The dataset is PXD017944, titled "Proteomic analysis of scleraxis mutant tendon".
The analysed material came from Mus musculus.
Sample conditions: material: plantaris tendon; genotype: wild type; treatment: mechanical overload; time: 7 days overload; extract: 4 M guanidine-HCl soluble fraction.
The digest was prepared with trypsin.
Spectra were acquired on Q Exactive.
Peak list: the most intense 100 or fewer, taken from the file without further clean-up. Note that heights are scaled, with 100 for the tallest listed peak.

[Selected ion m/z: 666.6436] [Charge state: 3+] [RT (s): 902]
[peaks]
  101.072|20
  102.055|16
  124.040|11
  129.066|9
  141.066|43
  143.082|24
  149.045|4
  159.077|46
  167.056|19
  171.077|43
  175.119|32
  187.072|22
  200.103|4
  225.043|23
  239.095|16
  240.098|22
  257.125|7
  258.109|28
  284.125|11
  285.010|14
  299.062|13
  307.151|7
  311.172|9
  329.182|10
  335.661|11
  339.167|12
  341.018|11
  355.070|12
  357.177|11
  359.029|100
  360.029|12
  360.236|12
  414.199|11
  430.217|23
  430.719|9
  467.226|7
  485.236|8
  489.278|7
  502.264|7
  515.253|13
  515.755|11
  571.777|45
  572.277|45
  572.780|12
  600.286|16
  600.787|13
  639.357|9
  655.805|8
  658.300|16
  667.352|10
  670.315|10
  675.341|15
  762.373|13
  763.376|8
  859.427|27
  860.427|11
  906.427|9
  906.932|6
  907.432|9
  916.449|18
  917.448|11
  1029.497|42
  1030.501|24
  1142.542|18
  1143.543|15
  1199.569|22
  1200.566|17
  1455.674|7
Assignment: GEP[Oxidation]GSVGAQGP[Oxidation]P[Oxidation]GPSGEEGKR
Assignment confidence: toss-up
Competing matches: n/a
Precursor neutral mass: 1996.909 Da
Peak assignments: 159.077 = a2, 571.777 = y11++, 572.277 = y11++ M+1, 171.077 = int. P[Oxidation]G, 1029.497 = y10, 175.119 = y1, 258.109 = int. P[Oxidation]GS, 859.427 = y8, 143.082 = int. P[Oxidation]G-CO, 1030.501 = y10 M+1, 430.217 = y8++, 1199.569 = y12, 187.072 = b2, 240.098 = int. P[Oxidation]GS-H2O, 101.072 = immonium Q, 916.449 = y9, 1142.542 = y11, 1200.566 = y12 M+1, 600.286 = y12++, 102.055 = immonium E, 675.341 = y6, 1143.543 = y11 M+1, 515.253 = y10++, 600.787 = y12++ M+1, 762.373 = y7, 572.780 = y11++ M+2, 360.236 = y3, 414.199 = int. P[Oxidation]GSVG, 860.427 = y8 M+1, 284.125 = int. GP[Oxidation]P[Oxidation], 515.755 = y10++ M+1, 357.177 = int. P[Oxidation]GSV, 917.448 = y9 M+1, 430.719 = y8++ M+1, 129.066 = int. GA, 906.427 = y19++, 907.432 = y19++ M+2, 763.376 = y7 M+1, 485.236 = int. P[Oxidation]GSVGA, 655.805 = y13-NH3++, 1455.674 = y15, 489.278 = y4, 257.125 = int. GAQ, 906.932 = y19++ M+1, 200.103 = int. AQ